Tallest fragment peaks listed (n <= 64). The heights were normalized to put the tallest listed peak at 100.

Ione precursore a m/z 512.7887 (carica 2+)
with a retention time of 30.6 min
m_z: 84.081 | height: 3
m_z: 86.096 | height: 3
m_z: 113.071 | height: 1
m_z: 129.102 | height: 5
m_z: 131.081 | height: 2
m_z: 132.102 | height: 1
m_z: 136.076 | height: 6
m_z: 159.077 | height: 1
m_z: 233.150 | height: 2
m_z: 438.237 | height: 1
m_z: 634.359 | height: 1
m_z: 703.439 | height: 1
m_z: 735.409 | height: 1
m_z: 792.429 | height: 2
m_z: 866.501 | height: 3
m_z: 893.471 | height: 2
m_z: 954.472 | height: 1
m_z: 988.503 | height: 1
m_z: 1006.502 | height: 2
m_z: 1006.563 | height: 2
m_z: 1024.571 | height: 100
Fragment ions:
ion	m/z
y1	132.102
y2	233.150
y6	703.439
y7	866.501
b2	159.077
b7	792.429
b8	893.471
b8-H2O++	438.237
a2	131.081
parent	1024.571
immonium K-NH3	84.081
immonium L/I	86.096
immonium Y	136.076
Plausible peptides:
1. GTYDKKVTI (very strong)
Modifications: none; Precursor mass error: +2.7 ppm; Backbone bonds with an ion: 4 of 8; Measured neutral mass: 1023.563 Da; Residues the ladder does not order: G1-T2, D4-V7

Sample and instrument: The sample material stems from Homo sapiens. The sample: run type: fraction series; strain: SK-N-MC expressing HLA-A*02:01; material: cells; health: Ewing sarcoma; treatment: untreated; extract: HLA class I peptides (bb7.2 immunoprecipitation); fraction: 4. The samples were not digested with a protease. What were the spectra measured on? Orbitrap Fusion.